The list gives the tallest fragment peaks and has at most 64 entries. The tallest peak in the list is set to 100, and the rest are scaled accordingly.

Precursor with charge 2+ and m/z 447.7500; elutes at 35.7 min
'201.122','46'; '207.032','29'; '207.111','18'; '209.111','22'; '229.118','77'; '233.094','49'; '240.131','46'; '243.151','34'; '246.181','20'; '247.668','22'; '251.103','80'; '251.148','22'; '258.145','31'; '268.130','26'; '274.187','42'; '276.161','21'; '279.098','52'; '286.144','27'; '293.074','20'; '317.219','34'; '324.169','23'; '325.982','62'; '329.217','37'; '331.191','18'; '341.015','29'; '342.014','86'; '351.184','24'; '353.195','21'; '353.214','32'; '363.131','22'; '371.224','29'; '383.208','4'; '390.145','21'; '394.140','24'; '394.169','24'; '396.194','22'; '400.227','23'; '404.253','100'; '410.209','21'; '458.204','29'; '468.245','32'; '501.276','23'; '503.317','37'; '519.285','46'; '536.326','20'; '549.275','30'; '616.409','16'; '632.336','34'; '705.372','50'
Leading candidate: YDLVSAVK
Reliability: very high, 99%
Molecular formula: C41H67N9O13
Precursor error: -0.4 ppm
Matched intensity: 22%
Backbone bonds with an ion: 5 of 7
Precursor neutral mass: 893.485 Da
Order not shown by the fragments: Y1-D2, V7-K8
Interpreted peaks: y2 = 246.181, a2 = 251.103, internal-VSA = 258.145, b2 = 279.098, y3 = 317.219, y4 = 404.253, y5 = 503.317, y6 = 616.409

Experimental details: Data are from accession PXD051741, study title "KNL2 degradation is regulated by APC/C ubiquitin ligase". Sample species: Arabidopsis thaliana. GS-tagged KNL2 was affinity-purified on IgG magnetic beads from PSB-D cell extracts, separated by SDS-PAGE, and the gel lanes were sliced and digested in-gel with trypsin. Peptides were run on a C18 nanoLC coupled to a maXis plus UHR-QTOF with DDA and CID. Digest: trypsin. Acquired on maXis.